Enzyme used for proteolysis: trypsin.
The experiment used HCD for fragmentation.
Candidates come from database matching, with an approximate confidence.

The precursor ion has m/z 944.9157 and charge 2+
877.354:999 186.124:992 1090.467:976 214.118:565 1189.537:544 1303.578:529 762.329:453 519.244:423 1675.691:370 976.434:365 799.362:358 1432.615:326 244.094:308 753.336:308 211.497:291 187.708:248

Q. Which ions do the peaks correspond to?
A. 186.124 (a2) | 214.118 (b2) | 244.094 (int NE) | 519.244 (y4) | 762.329 (y6) | 799.362 (b7) | 877.354 (y7) | 976.434 (y8) | 1090.467 (y9) | 1189.537 (y10) | 1303.578 (y11) | 1432.615 (y12) | 1675.691 (y14)

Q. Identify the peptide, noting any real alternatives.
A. NVNEENVNVDQDNEEK, probability 0.99

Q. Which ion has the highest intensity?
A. m/z 877.354 is labelled y7, which refers to the last 7 residues (DQDNEEK), charge 1+.